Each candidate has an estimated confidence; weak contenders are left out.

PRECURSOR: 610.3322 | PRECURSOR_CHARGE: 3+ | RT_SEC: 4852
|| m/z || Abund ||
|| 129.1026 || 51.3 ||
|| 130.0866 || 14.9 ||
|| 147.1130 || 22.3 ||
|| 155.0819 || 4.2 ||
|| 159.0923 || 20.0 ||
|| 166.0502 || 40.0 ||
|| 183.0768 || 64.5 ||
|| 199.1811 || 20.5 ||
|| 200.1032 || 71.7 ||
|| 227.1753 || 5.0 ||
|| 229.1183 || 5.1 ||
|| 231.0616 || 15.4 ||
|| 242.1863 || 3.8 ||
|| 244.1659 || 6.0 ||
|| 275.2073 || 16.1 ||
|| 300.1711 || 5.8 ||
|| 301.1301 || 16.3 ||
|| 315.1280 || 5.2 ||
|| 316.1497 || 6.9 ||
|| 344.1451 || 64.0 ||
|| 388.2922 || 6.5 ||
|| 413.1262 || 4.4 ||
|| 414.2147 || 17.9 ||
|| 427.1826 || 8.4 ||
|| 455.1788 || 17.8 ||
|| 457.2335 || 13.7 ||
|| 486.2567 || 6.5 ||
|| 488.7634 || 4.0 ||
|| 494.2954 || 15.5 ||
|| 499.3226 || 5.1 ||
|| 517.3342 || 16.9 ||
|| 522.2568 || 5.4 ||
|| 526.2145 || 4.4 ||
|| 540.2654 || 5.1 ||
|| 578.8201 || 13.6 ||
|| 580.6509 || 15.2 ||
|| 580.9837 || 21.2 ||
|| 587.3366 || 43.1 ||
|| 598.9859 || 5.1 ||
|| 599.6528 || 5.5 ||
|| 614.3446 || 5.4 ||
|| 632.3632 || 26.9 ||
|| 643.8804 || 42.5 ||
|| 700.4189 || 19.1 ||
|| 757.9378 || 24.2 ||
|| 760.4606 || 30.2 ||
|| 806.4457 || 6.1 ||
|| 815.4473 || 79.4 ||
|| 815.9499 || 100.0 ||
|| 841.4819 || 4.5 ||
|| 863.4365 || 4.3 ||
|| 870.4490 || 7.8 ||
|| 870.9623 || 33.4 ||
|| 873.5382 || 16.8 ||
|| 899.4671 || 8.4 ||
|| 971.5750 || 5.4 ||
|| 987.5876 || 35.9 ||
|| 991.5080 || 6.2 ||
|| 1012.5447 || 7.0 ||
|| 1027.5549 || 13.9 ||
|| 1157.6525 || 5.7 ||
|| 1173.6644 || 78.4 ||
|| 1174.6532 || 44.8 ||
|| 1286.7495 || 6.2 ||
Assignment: AQN[Deamidated]DLIWNIKDELKK (99%)
Mods: deamidation on N3
Formula: C82H133N21O26
Calculated mass: 1827.9731 Da
Backbone bonds with an ion: 13 of 14
Protein: Poly [ADP-ribose] polymerase 1 (PARP1, P09874)
Location: 240-254
Organism: Homo sapiens
Stretches of unproven order: A1-Q2
Ions assigned:
mz,ion
147.1130,y_1
275.2073,y_2
388.2922,y_3
517.3342,y_4
632.3632,y_5
760.4606,y_6
873.5382,y_7
987.5876,y_8
494.2954,y_8²⁺
1173.6644,y_9
587.3366,y_9²⁺
1286.7495,y_10
643.8804,y_10²⁺
700.4189,y_11²⁺
757.9378,y_12²⁺
815.4473,y_13²⁺
200.1032,b_2
315.1280,b_3
129.1026,y_1-H2O
130.0866,y_1-NH3
499.3226,y_4-H2O
614.3446,y_5-H2O
578.8201,y_9-NH3²⁺
806.4457,y_13-H2O²⁺
870.9623,y_14-NH3²⁺
183.0768,b_2-NH3
413.1262,b_4-NH3
526.2145,b_5-NH3
199.1811,LI-CO internal
227.1753,LI internal
229.1183,DL internal
231.0616,N[Deamidated]D internal
242.1863,IK internal
300.1711,IW internal
301.1301,WN internal
344.1451,N[Deamidated]DL internal
414.2147,IWN internal
457.2335,N[Deamidated]DLI internal
486.2567,IKDE internal
159.0923,Imm-W
815.9499,y_13²⁺ M+1

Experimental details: The sample was taken from Homo sapiens. The sample: treatment: SP1 motif DNA; method: label-free. The digest was prepared with trypsin. MS2 fragmentation method: HCD.